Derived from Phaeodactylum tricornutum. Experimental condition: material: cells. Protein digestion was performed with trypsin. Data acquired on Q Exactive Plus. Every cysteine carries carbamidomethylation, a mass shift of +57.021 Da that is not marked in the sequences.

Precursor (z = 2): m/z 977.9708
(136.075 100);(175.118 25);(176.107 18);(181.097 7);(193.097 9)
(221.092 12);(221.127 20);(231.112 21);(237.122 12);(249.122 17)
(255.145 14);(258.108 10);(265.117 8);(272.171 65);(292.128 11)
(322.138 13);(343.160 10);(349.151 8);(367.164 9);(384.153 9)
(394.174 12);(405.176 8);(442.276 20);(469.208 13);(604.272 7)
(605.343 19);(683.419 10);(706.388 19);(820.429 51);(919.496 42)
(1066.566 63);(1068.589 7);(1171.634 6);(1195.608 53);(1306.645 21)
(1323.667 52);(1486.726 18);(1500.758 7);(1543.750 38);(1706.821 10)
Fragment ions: 136.075 = imm. Y | 175.118 = y1 | 193.097 = internal-YG-CO | 221.092 = internal-YG | 221.127 = a2 | 231.112 = b2-H2O | 237.122 = internal-TY-CO | 249.122 = b2 | 255.145 = y2-NH3 | 258.108 = internal-QE | 265.117 = internal-TY | 272.171 = y2 | 292.128 = internal-YQ | 322.138 = internal-TYG | 349.151 = internal-GYQ | 384.153 = internal-YGY | 394.174 = b3-H2O | 405.176 = internal-QEF | 442.276 = y4 | 469.208 = b4 | 605.343 = y5 | 706.388 = y6 | 820.429 = y7 | 919.496 = y8 | 1066.566 = y9 | 1195.608 = y10 | 1306.645 = y11-NH3 | 1323.667 = y11 | 1486.726 = y12 | 1543.750 = y13 | 1706.821 = y14
ID: FTYGYQEFVNTYGIPR (prob. 0.99)
Mods: none
Formula: C93H127N21O26
Mass error: +0.5 ppm
Bonds covered: 13 of 15
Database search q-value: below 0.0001
Protein match: V-type proton ATPase subunit a (PHATRDRAFT_28794, B7G3I2)
Organism: Phaeodactylum tricornutum
Neutral mass: 1953.927 Da
Order not fixed by the main ion series: F1-T2, G13-I14